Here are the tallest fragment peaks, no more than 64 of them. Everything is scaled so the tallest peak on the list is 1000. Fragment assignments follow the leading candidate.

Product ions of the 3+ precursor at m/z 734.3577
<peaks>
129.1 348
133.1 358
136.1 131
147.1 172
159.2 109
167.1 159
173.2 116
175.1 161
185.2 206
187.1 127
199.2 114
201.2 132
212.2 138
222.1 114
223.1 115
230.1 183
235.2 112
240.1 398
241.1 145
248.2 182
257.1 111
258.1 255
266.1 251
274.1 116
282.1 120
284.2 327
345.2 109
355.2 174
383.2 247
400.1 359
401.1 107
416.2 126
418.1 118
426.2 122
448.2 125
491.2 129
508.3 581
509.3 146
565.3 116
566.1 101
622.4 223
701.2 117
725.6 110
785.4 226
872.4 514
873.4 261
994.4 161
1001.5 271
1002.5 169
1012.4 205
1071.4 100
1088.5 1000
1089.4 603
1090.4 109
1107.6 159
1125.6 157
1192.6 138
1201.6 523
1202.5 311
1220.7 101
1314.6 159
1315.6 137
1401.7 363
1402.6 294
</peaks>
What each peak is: y1 +R (175.1), y2 +V (274.1), y4 +PH (508.3), y5 +N (622.4), y6 +Y (785.4), y7 +S (872.4), y8 +E (1001.5), y9 +S (1088.5), y10 +L (1201.6), y11 +L (1314.6), y12 +S (1401.7), b2 +EQ (258.1), b3 +C(cam) (418.1), b6 +PSV (701.2), y2-NH3 (257.1), y4-NH3 (491.2), y9-NH3 (1071.4), b2-H2O (240.1), b3-H2O (400.1), a2 (230.1), immonium Y (136.1), y4 M+1 (509.3), y7 M+1 (873.4), y8 M+1 (1002.5), y9 M+1 (1089.4), y10 M+1 (1202.5), y11 M+1 (1315.6), y12 M+1 (1402.6)
ID: EQC(cam)PSVVSLLSESYNPHVR - 0.99
Mods: carbamidomethylation on C3
Chemical formula: C94H149N27O32S
Monoisotopic mass: 2200.0583 Da
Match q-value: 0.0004
Taxon: Homo sapiens
Neutral mass: 2200.051 Da
Order not fixed by the main ion series: E1-Q2, P4-V6, P16-H17

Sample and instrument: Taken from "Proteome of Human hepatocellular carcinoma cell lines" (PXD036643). Sample organism: Homo sapiens. Recorded for this sample: run type: fraction series; strain: HCCLM3; material: cultured cells; health: hepatocellular carcinoma; medium: DMEM with 10% fetal bovine serum; extract: whole-cell lysate tryptic peptides, high-pH reversed-phase fractionated; fraction: 5. enzyme=trypsin. Fragmentation was carried out by HCD, with Q Exactive HF as the instrument. Fragments were measured at unit resolution, so match them within 0.5 m/z.